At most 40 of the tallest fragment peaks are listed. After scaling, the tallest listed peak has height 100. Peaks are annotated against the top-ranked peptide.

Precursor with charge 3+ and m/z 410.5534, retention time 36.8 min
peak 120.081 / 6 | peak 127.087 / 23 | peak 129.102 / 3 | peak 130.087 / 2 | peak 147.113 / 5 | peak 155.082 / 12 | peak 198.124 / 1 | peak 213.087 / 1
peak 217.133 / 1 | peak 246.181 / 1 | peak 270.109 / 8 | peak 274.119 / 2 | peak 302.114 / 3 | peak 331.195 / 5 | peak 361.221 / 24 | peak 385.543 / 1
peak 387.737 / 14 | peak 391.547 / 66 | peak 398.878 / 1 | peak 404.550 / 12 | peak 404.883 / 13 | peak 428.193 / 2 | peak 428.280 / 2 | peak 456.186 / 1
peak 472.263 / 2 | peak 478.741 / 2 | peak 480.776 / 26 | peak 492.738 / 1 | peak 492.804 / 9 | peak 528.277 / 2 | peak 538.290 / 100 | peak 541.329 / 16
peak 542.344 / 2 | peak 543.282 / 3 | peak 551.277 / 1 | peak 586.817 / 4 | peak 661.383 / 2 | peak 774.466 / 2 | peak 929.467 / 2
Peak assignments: 147.113 y1+, 246.181 y2+, 661.383 y5+, 331.195 y5++, 774.466 y6+, 387.737 y6++, 480.776 y7++, 538.290 y8++, 586.817 y9++, 391.547 y9+++, 155.082 b2+, 270.109 b3+, 456.186 b4+, 492.738 b8++, 129.102 y1-H2O+, 130.087 y1-NH3+, 472.263 y7-NH3++, 127.087 a2+, 428.193 a4+, 404.550 precursor-H2O+++, 404.883 precursor-NH3+++, 213.087 internal-PD, 274.119 internal-DW-CO, 302.114 internal-DW
Matches:
* GPDWLC(cam)RVVK - almost certain
Mods: carbamidomethylation on C6; Chemical formula: C55H88N16O14S; Matched intensity: 81%; Neutral mass: 1228.638 Da; Order not shown by the fragments: C6-V8

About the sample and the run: The sample: run type: standard. The data were collected using HCD fragmentation. The peptides are synthetic standards.